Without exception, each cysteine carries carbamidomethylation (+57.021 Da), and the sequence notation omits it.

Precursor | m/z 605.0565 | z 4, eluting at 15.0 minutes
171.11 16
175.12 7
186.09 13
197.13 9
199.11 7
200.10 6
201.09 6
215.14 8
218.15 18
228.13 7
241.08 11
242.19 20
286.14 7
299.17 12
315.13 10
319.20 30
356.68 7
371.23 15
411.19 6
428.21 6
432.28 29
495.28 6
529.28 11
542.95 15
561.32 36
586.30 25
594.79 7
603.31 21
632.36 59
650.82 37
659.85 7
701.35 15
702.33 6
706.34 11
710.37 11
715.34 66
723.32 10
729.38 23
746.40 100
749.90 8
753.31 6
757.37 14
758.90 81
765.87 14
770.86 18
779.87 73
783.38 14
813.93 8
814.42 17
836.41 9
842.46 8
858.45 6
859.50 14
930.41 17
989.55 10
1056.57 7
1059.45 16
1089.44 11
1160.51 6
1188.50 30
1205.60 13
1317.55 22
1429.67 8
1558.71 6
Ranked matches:
  IKEVTERAEDEEEINAELTAK	secure, 99%
PTMs: none | Formula: C101H169N27O41 | Error: -0.0 ppm | Backbone bonds with an ion: 13 of 20 | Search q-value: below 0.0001 | Stretches of unproven order: I1-K2, V4-E9, A20-K21
Labelled peaks: y2 = 218.15; y3 = 319.20; y4 = 432.28; y5 = 561.32; y6 = 632.36; y7 = 746.40; y8 = 859.50; b2 = 242.19; b3 = 371.23; b9 = 1056.57; b10 2+ = 586.30; b11 2+ = 650.82; b12 = 1429.67; b12 2+ = 715.34; b13 = 1558.71; b13 2+ = 779.87; b14 2+ = 836.41; y7-NH3 = 729.38; y8-NH3 = 842.46; b12-H2O 2+ = 706.34; b13-H2O 2+ = 770.86; int(NA) = 186.09; int(LT-H2O) = 197.13; int(AE) = 201.09; int(LT) = 215.14; int(IN) = 228.13; int(INA) = 299.17; int(NAE) = 315.13; int(EINA) = 428.21

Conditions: Organism: Homo sapiens. Sample conditions: material: cell-derived xenograft tumor; extract: HA-agarose immunoprecipitate, tryptic digest. The peptides result from digestion with trypsin. The mass spectrometer used was Q Exactive HF, with HCD as the fragmentation method.